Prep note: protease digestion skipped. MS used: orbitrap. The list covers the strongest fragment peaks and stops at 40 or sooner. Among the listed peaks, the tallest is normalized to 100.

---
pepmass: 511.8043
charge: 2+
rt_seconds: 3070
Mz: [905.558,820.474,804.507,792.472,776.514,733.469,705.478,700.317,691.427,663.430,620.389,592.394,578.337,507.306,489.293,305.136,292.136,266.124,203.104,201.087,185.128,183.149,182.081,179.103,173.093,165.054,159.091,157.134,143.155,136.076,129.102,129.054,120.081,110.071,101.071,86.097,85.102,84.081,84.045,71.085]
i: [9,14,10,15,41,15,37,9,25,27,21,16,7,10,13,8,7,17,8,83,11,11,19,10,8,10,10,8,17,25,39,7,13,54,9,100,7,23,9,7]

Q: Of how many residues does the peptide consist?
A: A total of 9 residues.

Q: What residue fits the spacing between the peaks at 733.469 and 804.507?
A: Gap: 71.038 | Match: alanine (A) | Residue mass: 71.037

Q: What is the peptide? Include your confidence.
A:
1. HQKLILAEA (very strong, 98%)

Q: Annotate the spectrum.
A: 84.05 -> imm. E-18, 84.08 -> imm. K-17, 86.10 -> imm. L/I, 101.07 -> imm. Q, 110.07 -> imm. H, 157.13 -> int. LA-28, 185.13 -> int. LA, 201.09 -> y2-18, 266.12 -> b2, 489.29 -> b4-18, 507.31 -> b4, 592.39 -> a5, 620.39 -> b5, 705.48 -> a6, 733.47 -> b6, 776.51 -> a7, 804.51 -> b7

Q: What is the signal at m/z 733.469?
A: m/z: 733.469 | Ion: b6 | Description: the first 6 residues (HQKLIL), charge 1+

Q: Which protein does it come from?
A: CDK5 regulatory subunit-associated protein 2 (CDK5RAP2, Q96SN8), residues 986 to 994.

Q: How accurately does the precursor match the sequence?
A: The theoretical value, m/z 511.8033, yields a relative error of +2.0 ppm.

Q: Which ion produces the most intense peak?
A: At m/z 86.097: imm. L/I, corresponding to the immonium ion of leucine or isoleucine.